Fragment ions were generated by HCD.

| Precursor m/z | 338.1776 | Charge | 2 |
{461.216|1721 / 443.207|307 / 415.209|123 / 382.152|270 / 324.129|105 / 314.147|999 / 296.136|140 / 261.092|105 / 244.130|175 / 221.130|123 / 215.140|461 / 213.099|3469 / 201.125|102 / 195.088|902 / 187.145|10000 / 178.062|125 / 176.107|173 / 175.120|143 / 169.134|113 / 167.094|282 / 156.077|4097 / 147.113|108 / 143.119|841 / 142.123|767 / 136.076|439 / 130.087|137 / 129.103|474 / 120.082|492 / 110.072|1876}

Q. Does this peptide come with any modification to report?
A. No reportable modification.

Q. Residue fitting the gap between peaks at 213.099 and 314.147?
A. Gap: 101.048 | Match: threonine (T) | Residue mass: 101.048

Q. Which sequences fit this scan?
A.
1. TIFTGH (probable)

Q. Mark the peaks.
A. y1 156.077, y2 213.099, y3 314.147, y4 461.216, b2 215.140, y2-H2O 195.088, y3-H2O 296.136, y4-H2O 443.207, a2 187.145, H immonium 110.072, F immonium 120.082

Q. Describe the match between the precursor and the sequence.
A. Calculated m/z: 338.1767; error: +2.8 ppm.